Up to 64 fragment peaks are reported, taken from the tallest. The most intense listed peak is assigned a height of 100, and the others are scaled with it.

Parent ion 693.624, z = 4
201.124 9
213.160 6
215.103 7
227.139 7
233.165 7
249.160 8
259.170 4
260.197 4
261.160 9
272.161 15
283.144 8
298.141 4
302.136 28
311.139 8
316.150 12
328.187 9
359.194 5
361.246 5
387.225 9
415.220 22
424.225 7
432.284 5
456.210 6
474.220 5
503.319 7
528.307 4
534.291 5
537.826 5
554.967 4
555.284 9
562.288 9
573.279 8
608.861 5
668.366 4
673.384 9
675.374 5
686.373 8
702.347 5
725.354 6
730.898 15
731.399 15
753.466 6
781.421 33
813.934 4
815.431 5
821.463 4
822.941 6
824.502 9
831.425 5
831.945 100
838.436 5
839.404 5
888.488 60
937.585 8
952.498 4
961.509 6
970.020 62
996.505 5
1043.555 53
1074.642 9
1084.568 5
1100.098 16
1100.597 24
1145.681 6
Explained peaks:
260.197,y2 +IK
361.246,y3 +T
432.284,y4 +A
503.319,y5 +A
753.466,y7 +HI
824.502,y8 +A
937.585,y9 +L
1074.642,y10 +H
537.826,y10^2
1145.681,y11 +A
608.861,y12^2 +A
673.384,y13^2 +E
730.898,y14^2 +D
781.421,y15^2 +T
831.945,y16^2 +T
554.967,y16^3
888.488,y17^2 +I
970.020,y18^2 +Y
1043.555,y19^2 +F
1100.098,y20^2 +L
272.161,b3 +SAL
359.194,b4 +S
474.220,b5 +D
686.373,b7 +VL
996.505,b9 +FY
822.941,y16-H2O^2
961.509,y18-NH3^2
456.210,b5-H2O
555.284,b6-H2O
668.366,b7-H2O
815.431,b8-H2O
201.124,int LS
213.160,int VL
215.103,int DV
233.165,int LF-CO
261.160,int LF
283.144,int FY-CO
298.141,int LSD-H2O
302.136,int SDV
311.139,int FY
316.150,int LSD
328.187,int DVL
415.220,int LSDV
424.225,int LFY
731.399,y14^2 isotope
1100.597,y20^2 isotope
Call: SALSDVLFYITTDEAAHLAHIAATIK
Estimated confidence: 99%
Other possibilities: none found
Share of listed intensity explained: 87%; Backbone bonds with an ion: 21 of 25; Protein: Dolichyl-diphosphooligosaccharide--protein glycosyltransferase subunit 1 (WBGene00098471, A0A2A6CAG0); Species: Pristionchus pacificus; Precursor neutral mass: 2770.467 Da

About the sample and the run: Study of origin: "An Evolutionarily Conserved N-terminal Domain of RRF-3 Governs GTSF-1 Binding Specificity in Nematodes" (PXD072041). The study covers Caenorhabditis briggsae and Pristionchus pacificus. The proteins underwent trypsin digestion. Fragment spectra were generated by HCD and measured on Q Exactive Plus.